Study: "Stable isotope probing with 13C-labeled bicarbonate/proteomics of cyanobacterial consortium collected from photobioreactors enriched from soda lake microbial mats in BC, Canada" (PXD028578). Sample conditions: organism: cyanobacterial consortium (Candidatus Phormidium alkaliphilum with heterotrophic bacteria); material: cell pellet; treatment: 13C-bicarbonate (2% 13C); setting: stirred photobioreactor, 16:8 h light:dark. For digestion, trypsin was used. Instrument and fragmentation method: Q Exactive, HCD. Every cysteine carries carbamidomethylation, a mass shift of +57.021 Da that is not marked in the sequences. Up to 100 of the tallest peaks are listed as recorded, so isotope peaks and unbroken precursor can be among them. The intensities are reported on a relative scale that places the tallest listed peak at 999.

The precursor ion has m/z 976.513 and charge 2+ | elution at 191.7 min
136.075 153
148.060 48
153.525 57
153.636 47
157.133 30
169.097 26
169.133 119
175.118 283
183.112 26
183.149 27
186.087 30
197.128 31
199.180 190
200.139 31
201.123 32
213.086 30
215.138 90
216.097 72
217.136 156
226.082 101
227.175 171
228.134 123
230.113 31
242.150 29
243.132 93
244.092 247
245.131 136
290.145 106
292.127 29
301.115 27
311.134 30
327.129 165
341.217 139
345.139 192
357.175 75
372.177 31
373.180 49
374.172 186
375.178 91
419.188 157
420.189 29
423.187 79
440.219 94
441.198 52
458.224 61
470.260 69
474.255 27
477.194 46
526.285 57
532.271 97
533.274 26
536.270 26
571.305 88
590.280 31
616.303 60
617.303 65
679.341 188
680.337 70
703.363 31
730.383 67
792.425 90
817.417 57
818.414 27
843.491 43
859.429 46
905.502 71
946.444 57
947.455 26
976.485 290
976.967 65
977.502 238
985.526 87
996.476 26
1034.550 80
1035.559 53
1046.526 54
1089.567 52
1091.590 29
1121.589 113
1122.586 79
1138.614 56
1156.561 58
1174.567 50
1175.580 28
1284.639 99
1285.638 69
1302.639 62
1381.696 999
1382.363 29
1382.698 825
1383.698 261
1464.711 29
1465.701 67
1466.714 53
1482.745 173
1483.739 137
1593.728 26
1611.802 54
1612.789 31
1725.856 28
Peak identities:
175.118 y1
290.145 y2
419.188 y3
532.271 y4
679.341 y5
792.425 y6
905.502 y7
1034.550 y8
1121.589 y9
1284.639 y10
1381.696 y11
1482.745 y12
227.175 b2
341.217 b3
470.260 b4
571.305 b5
199.180 a2
200.139 int. LN-CO
215.138 int. EI-CO
216.097 int. NE-CO
226.082 int. NE-H2O
228.134 int. LN
243.132 int. EI
244.092 int. NE
327.129 int. NET-H2O
345.139 int. NET
357.175 int. LNE
458.224 int. LNET
477.194 int. PYSE
590.280 int. PYSEI
703.363 int. PYSEII
136.075 imm. Y
420.189 y3 iso1
533.274 y4 iso1
1035.559 y8 iso1
1122.586 y9 iso1
1285.638 y10 iso1
1382.698 y11 iso1
1383.698 y11 iso2
1483.739 y12 iso1
Assignment: LLNETPYSEIIFIEDR (fairly high)
Calculated monoisotopic mass: 1950.9939 Da
Bonds covered: 14 of 15
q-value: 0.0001
Residues whose order the peaks leave open: none